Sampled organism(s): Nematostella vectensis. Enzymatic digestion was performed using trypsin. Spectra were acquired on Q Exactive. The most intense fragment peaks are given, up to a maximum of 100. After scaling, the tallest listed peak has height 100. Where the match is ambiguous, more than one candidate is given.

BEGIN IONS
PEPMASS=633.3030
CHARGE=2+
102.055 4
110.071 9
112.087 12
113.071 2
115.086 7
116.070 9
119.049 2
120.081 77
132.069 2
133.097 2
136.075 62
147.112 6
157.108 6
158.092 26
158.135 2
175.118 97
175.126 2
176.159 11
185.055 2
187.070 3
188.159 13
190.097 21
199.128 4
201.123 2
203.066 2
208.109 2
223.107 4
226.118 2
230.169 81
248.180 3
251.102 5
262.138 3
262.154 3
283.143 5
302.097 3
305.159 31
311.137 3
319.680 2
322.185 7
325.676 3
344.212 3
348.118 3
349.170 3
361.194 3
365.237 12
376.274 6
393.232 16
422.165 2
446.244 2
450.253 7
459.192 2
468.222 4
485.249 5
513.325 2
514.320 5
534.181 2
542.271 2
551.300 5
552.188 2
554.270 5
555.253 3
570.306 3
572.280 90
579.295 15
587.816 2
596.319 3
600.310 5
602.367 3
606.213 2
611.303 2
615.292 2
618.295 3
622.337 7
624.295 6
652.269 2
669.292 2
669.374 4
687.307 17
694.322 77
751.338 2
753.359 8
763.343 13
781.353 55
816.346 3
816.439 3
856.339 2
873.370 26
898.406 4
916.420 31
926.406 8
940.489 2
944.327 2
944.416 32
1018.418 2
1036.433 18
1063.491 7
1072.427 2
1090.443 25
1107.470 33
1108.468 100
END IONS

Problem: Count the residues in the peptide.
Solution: The peptide has 8 residues.

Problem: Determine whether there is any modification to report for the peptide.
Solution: Yes, this peptide has a TMT 6/10/11-plex tag on the N-terminus.

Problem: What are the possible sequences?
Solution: (tmt)-YGEDSYFR (confident, 99%)

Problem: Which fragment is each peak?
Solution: [(102.055, "Imm-E"), (112.087, "Imm-R-NH3"), (120.081, "Imm-F"), (136.075, "Imm-Y"), (157.108, "y1-H2O"), (158.092, "y1-NH3"), (175.118, "y1"), (185.055, "internal DS-H2O"), (187.070, "internal GE"), (203.066, "internal DS"), (223.107, "internal SY-CO"), (230.169, "tag ion"), (251.102, "internal SY"), (283.143, "internal YF-CO"), (302.097, "internal GED"), (305.159, "y2-NH3"), (311.137, "internal YF"), (322.185, "y2"), (365.237, "a1"), (393.232, "b1"), (450.253, "b2"), (468.222, "y3-NH3"), (485.249, "y3"), (551.300, "a3"), (554.270, "y4-H2O"), (555.253, "y4-NH3"), (572.280, "y4"), (579.295, "b3"), (624.295, "p-H2O++"), (669.292, "y5-H2O"), (687.307, "y5"), (694.322, "b4"), (753.359, "a5"), (763.343, "b5-H2O"), (781.353, "b5"), (816.346, "y6"), (856.339, "y7-NH3"), (873.370, "y7"), (916.420, "a6"), (926.406, "b6-H2O"), (944.416, "b6")]

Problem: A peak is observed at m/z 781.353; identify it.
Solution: m/z 781.353 represents b5, namely the first 5 residues (YGEDS), charge 1+.

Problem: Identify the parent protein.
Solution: DUF4706 domain-containing protein (NEMVEDRAFT_v1g197840, A7RJ21), residues 109 to 116; it is shared, with other genes numbering 1.

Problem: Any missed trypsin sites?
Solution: No.

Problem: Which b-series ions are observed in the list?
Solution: b1, b2, b3, b4, b5 and b6.